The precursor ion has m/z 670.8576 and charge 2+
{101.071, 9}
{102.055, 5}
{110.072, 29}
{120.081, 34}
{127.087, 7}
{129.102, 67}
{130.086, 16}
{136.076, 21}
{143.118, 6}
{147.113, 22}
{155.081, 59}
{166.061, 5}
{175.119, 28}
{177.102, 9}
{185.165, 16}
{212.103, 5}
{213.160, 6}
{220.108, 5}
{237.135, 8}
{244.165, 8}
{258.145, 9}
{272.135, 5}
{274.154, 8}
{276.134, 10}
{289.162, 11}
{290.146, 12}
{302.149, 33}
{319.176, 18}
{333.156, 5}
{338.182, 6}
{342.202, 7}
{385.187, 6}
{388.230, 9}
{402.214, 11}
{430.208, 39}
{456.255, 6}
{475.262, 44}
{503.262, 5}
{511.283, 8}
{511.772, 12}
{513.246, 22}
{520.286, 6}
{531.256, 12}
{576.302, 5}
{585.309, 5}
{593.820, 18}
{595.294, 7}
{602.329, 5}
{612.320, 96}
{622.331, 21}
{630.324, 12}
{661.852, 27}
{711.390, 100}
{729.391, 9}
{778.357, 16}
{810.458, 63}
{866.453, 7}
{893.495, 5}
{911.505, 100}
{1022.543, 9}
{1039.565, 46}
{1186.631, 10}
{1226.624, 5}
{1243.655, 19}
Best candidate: PGFQTVVHSVNR
Assignment confidence: secure
Molecular formula: C59H93N19O17
Error: +0.7 ppm
Intensity explained: 78%
Neutral mass: 1339.701 Da
Annotated peaks: imm. Q 101.07; imm. H 110.07; imm. F 120.08; a2 127.09; b2 155.08; y1 175.12; int. VH 237.14; y2-17 272.14; a3 274.15; int. FQ 276.13; y2 289.16; b3 302.15; int. GFQ 333.16; y3 388.23; a4 402.21; b4 430.21; y8^2 456.26; y4 475.26; a5 503.26; y9-18^2 511.28; y9-17^2 511.77; b5-18 513.25; y9^2 520.29; b5 531.26; y10-17^2 585.31; y10^2 593.82; y5-17 595.29; a6 602.33; y5 612.32; y11^2 622.33; b6 630.32; precursor-18^2 661.85; y6 711.39; b7 729.39; y7 810.46; b8 866.45; y8-18 893.50; y8 911.51; y9-17 1022.54; y9 1039.57; y10 1186.63; y11-17 1226.62; y11 1243.66

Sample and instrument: The proteins were cleaved with trypsin. Recorded on Q Exactive HF-X.